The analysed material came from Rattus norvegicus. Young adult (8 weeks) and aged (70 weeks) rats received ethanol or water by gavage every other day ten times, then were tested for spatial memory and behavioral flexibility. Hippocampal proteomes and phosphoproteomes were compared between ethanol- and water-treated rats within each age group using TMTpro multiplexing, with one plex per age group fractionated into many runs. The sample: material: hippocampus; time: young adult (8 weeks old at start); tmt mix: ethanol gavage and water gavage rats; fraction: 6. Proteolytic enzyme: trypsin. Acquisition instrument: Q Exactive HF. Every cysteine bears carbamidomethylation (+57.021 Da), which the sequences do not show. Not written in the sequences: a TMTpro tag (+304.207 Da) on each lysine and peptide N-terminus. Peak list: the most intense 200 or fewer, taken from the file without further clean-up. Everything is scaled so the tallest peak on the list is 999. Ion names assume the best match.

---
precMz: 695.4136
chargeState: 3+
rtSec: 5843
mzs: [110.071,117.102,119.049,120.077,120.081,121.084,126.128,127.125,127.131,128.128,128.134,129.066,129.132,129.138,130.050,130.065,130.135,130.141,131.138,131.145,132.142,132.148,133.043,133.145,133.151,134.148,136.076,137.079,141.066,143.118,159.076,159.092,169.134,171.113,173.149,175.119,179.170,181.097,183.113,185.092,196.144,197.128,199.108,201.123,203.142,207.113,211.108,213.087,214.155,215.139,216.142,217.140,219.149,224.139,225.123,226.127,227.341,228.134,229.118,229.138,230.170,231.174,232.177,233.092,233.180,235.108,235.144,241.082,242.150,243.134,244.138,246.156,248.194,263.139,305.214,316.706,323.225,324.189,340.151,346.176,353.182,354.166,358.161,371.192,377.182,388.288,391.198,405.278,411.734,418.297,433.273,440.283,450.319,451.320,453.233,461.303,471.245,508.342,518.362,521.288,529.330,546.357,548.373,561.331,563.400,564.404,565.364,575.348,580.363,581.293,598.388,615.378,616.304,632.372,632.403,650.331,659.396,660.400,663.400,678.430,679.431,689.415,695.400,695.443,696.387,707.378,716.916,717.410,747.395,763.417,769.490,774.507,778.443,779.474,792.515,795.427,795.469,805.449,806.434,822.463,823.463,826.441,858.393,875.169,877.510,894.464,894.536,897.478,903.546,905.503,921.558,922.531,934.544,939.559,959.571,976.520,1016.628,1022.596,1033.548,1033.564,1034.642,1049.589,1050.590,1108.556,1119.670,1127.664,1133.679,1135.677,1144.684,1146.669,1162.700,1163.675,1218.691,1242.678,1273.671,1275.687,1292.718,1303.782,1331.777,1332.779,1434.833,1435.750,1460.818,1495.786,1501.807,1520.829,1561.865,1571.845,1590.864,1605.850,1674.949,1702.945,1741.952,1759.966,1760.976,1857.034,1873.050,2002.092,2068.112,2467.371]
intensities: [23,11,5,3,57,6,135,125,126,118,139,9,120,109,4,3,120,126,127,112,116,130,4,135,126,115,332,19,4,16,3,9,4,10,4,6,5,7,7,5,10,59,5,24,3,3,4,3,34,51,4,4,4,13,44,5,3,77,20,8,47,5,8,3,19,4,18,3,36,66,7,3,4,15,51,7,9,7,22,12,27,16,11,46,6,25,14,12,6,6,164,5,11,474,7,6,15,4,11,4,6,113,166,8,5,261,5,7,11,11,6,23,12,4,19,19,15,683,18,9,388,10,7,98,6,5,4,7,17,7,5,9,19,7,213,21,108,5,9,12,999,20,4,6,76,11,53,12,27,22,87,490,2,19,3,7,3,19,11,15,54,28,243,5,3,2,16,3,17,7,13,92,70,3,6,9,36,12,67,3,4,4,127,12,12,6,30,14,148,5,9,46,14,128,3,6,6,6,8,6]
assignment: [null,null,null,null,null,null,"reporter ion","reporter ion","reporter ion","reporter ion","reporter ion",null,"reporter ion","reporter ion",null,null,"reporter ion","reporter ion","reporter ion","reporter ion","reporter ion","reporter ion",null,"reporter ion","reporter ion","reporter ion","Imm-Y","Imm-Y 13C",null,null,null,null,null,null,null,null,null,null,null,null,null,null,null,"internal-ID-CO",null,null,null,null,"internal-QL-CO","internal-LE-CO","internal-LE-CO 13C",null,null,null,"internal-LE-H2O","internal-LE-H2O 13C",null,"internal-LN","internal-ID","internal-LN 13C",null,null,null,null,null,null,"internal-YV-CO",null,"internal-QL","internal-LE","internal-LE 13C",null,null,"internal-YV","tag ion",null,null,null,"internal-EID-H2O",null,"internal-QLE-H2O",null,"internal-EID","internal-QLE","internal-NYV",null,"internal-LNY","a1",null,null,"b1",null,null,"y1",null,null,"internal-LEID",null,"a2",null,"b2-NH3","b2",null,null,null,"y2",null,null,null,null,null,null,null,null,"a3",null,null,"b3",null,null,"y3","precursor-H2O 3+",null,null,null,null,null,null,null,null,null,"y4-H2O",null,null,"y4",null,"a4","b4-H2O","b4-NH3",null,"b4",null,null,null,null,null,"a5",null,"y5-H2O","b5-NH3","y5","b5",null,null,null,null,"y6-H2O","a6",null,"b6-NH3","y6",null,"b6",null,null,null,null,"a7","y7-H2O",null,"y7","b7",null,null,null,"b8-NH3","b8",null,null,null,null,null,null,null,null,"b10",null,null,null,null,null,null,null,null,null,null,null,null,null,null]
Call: QLNYVQLEIDIK [0.99]
PTMs: only the fixed ones
Error: +0.7 ppm
Share of listed intensity explained: 79%
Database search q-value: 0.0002
Protein: Twinfilin-1 (Twf1, Q5RJR2)
Protein positions: 197-208
Protein's organism: Rattus norvegicus
Order not shown by the fragments: none